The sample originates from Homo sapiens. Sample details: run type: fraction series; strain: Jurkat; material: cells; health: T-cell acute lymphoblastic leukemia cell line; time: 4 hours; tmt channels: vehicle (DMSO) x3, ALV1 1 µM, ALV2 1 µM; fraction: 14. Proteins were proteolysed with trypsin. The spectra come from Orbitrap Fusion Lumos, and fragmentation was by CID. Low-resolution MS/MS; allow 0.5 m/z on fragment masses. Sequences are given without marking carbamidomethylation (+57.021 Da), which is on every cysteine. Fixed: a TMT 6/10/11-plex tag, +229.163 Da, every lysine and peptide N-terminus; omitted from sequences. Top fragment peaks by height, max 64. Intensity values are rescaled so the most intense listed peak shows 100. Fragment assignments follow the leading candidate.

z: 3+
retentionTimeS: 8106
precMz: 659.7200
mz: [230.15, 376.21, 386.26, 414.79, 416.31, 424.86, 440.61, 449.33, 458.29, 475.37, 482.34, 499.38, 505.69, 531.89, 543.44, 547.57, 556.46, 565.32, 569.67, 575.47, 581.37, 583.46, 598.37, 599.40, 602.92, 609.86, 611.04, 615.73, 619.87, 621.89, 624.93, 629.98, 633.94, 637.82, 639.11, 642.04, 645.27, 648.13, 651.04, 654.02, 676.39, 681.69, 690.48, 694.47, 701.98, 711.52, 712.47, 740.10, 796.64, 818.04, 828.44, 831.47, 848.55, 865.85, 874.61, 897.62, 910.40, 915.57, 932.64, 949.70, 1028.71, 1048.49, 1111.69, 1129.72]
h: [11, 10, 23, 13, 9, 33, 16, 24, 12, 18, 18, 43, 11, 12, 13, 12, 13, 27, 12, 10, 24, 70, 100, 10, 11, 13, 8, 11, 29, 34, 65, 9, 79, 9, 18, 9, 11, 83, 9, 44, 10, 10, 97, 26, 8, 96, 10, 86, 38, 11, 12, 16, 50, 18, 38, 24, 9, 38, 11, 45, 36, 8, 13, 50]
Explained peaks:
  230.15 y2 +PN
  386.26 y3 +R
  499.38 y4 +I
  598.37 y5 +V
  711.52 y6 +L
  848.55 y7 +H
  424.86 y7^2+
  949.70 y8 +T
  475.37 y8^2+
  531.89 y9^2+ +I
  575.47 y10^2+ +S
  818.04 y15^2+
  543.44 b3 +LSL
  828.44 b6 +NNG
  915.57 b7 +S
  1028.71 b8 +I
  1129.72 b9 +T
  565.32 b9^2+
  633.94 b10^2+ +H
  690.48 b11^2+ +L
  740.10 b12^2+ +V
  796.64 b13^2+ +I
  874.61 b14^2+ +R
  583.46 b14^3+
  482.34 y4-17
  581.37 y5-17
  694.47 y6-17
  932.64 y8-17
  897.62 b7-18
  1111.69 b9-18
  556.46 b9-18^2+
  624.93 b10-18^2+
  681.69 b11-18^2+
  654.02 precursor-18^3+
  599.40 y5 13C
  712.47 y6 13C
Matches: {"LSLNNGSITHLVIRPN": "99%"}
Monoisotopic mass: 1976.1370 Da; Error: +0.6 ppm; Protein: Serine/threonine-protein phosphatase PGAM5, mitochondrial (PGAM5, Q96HS1); Position in protein: 252-267; Observed mass: 1976.138 Da; Peptide ends: one end was not made by the enzyme; Residues the ladder does not order: S2-L3, N4-G6, P15-N16